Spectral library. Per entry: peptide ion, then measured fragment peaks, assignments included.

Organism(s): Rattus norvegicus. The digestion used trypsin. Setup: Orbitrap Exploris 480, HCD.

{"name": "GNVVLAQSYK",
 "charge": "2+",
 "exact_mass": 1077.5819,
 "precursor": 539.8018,
 "masses": [110.071, 120.081, 127.051, 129.102, 130.086, 136.076, 143.118, 147.113, 155.045, 159.113, 169.134, 171.113, 171.149, 172.072, 173.129, 175.119, 185.129, 187.108, 187.144, 199.144, 200.085, 201.124, 204.135, 216.097, 217.137, 226.119, 228.080, 243.146, 249.159, 271.140, 284.170, 308.171, 325.188, 391.143, 393.226, 397.209, 490.302, 508.251, 525.270, 530.298, 596.305, 618.356, 651.410, 662.366, 663.367, 687.342, 689.394, 709.388, 780.336, 804.410, 808.456, 816.396, 834.434, 852.459, 867.419, 877.451, 878.457, 879.457, 890.462, 891.476, 907.535, 964.423, 965.411, 966.436],
 "heights": [208, 129, 80, 285, 114, 346, 55, 222, 113, 260, 83, 83, 320, 663, 52, 122, 76, 110, 83, 132, 923, 80, 51, 77, 122, 122, 678, 111, 63, 361, 60, 56, 157, 124, 54, 111, 97, 49, 66, 131, 243, 193, 61, 126, 241, 85, 452, 586, 70, 99, 517, 57, 63, 1000, 74, 54, 240, 337, 72, 111, 86, 89, 63, 67],
 "ion": ["", "", "", "y1-H2O", "y1-NH3", "Y immonium", "", "y1", "b2-NH3", "", "", "", "", "b2", "", "", "", "", "", "", "", "", "", "", "", "", "", "a3", "", "b3", "", "", "", "", "", "y3", "", "", "y4", "", "y5", "", "", "", "", "", "", "y6", "", "", "y7", "", "", "", "", "", "", "", "", "", "", "", "", ""]}
Match confidence: 0.99

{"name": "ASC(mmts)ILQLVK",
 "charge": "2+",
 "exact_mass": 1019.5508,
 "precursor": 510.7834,
 "masses": [110.071, 113.071, 120.081, 122.009, 129.102, 130.086, 131.081, 147.113, 159.076, 170.093, 171.149, 183.113, 200.139, 209.042, 209.103, 218.095, 218.150, 223.156, 228.135, 235.093, 242.149, 246.091, 246.181, 251.150, 263.087, 290.063, 308.074, 322.187, 340.145, 355.234, 359.266, 374.241, 376.173, 398.719, 454.188, 473.216, 487.323, 489.266, 501.725, 513.711, 514.202, 538.587, 551.255, 562.261, 567.275, 588.337, 600.408, 605.947, 619.358, 636.260, 659.375, 671.776, 682.304, 713.489, 716.270, 738.852, 807.359, 812.331, 823.438, 829.354, 862.491, 945.429, 949.524, 1002.445],
 "heights": [1000, 133, 226, 468, 359, 354, 361, 552, 345, 139, 80, 126, 109, 78, 183, 109, 348, 74, 84, 303, 220, 175, 147, 137, 190, 312, 117, 79, 100, 206, 142, 213, 72, 211, 96, 100, 171, 280, 155, 75, 100, 187, 200, 79, 120, 187, 811, 74, 111, 95, 308, 103, 182, 425, 93, 121, 115, 87, 98, 80, 524, 80, 161, 169],
 "ion": ["", "", "", "", "y1-H2O", "y1-NH3", "a2", "y1", "b2", "", "", "", "", "", "", "", "", "", "", "", "", "", "y2", "", "", "b3-H2O", "b3", "", "", "int ILQ", "y3", "", "int C(mmts)IL", "", "", "", "y4", "", "", "", "", "", "", "", "", "", "y5", "", "", "", "", "", "", "y6", "", "", "", "", "", "", "y7", "", "y8", ""]}
Match confidence: 0.99

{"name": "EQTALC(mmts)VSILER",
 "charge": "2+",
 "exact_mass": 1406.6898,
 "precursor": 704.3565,
 "masses": [110.071, 120.081, 129.066, 129.103, 133.061, 136.076, 143.118, 147.076, 147.113, 157.134, 159.076, 171.113, 173.092, 175.119, 183.149, 185.128, 187.071, 191.118, 204.098, 219.113, 233.165, 240.098, 241.083, 243.136, 244.092, 258.109, 304.163, 314.171, 315.130, 323.135, 332.197, 341.144, 351.166, 359.158, 366.178, 368.194, 386.205, 394.172, 412.182, 417.249, 525.269, 530.242, 530.326, 617.366, 695.359, 716.431, 725.357, 742.372, 743.381, 796.395, 813.415, 817.419, 865.426, 909.470, 927.499, 964.486, 978.511, 1038.520, 1039.526, 1049.549, 1056.539, 1077.543, 1150.596, 1224.634],
 "heights": [98, 1000, 155, 60, 711, 126, 131, 67, 49, 75, 56, 126, 48, 146, 73, 87, 226, 71, 301, 118, 90, 249, 53, 64, 170, 162, 54, 55, 74, 159, 102, 248, 80, 56, 89, 52, 57, 172, 244, 59, 76, 49, 55, 283, 81, 203, 52, 66, 69, 81, 67, 116, 835, 63, 56, 220, 561, 64, 65, 301, 97, 98, 474, 47],
 "ion": ["", "", "", "", "", "", "", "", "", "", "", "", "int TA", "y1", "", "", "", "", "", "", "", "b2-H2O", "b2-NH3", "int LE", "", "b2", "y2", "", "", "", "", "b3-H2O", "", "b3", "", "", "", "", "b4-H2O", "y3", "", "", "y4", "y5", "precursor-H2O++", "y6", "", "", "", "", "", "", "y7", "", "", "", "y8", "", "", "y9", "", "", "y10", ""]}
Match confidence: 0.99

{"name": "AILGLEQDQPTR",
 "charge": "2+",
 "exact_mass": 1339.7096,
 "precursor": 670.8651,
 "masses": [110.074, 120.083, 129.105, 136.078, 143.121, 147.115, 157.137, 171.113, 175.119, 185.109, 185.128, 195.088, 199.180, 201.124, 215.139, 223.107, 226.118, 229.118, 233.132, 242.150, 243.138, 253.191, 261.127, 262.085, 268.166, 272.172, 284.197, 298.212, 300.156, 308.171, 312.193, 327.241, 355.235, 373.219, 413.242, 440.323, 446.262, 468.255, 468.318, 484.258, 493.749, 501.277, 570.283, 578.801, 616.304, 653.371, 727.333, 744.366, 840.421, 855.395, 856.386, 873.406, 941.471, 951.439, 962.353, 968.475, 986.489, 1026.489, 1043.512, 1081.556, 1091.390, 1144.621, 1145.640, 1156.595],
 "heights": [44, 31, 60, 79, 49, 40, 577, 84, 122, 30, 564, 93, 37, 33, 40, 95, 34, 32, 38, 68, 50, 51, 38, 33, 43, 282, 89, 72, 34, 30, 42, 55, 193, 326, 37, 56, 37, 33, 37, 57, 42, 248, 32, 169, 176, 38, 39, 340, 35, 56, 45, 666, 59, 35, 42, 57, 198, 43, 1000, 51, 49, 32, 47, 479],
 "ion": ["", "", "", "", "", "", "", "int LG", "y1", "", "b2", "", "", "", "", "", "int QP", "", "", "", "", "", "", "", "", "", "int ILG", "b3", "int GLE", "", "", "a4", "b4", "y3", "int LGLE", "a5", "", "", "b5", "", "y8++", "y4", "y10-NH3++", "y10++", "y5", "", "y6-NH3", "y6", "", "y7-H2O", "y7-NH3", "y7", "", "", "", "y8-H2O", "y8", "y9-NH3", "y9", "", "", "", "", "y10"]}
Match confidence: 0.99